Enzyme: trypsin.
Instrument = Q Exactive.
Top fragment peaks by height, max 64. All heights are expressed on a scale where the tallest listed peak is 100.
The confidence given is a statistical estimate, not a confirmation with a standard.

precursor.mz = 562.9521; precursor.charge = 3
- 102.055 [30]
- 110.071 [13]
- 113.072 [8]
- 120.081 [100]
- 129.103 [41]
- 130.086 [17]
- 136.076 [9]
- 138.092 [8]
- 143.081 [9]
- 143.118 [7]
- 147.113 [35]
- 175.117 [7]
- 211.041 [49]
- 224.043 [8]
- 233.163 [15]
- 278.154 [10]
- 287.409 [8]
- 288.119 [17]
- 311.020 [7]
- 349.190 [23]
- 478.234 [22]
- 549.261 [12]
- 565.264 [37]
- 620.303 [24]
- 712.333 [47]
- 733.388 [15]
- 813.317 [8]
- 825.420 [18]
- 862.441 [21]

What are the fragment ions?
m/z 102.06: imm. E
m/z 120.08: imm. F
m/z 129.10: y1-H2O
m/z 130.09: y1-NH3
m/z 136.08: imm. Y
m/z 147.11: y1
m/z 278.15: y2
m/z 288.12: int(SEA)
m/z 349.19: y3
m/z 478.23: y4
m/z 549.26: b4
m/z 565.26: y5
m/z 620.30: b5
m/z 712.33: y6
m/z 733.39: b6
m/z 825.42: y7

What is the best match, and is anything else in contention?
KYQEALELFSEAMK
Posterior probability: 0.99

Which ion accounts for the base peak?
The annotation at m/z 120.081 is imm. F, which stands for the immonium ion of phenylalanine.

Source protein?
TPR repeat-containing protein YsoA (ysoA, P94569), residues 32 to 45.

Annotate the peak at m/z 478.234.
m/z 478.234 corresponds to y4, i.e. the last 4 residues (EAMK), charge 1+.

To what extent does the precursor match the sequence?
Taking 562.9518 as the calculated m/z, the error equals +0.6 ppm.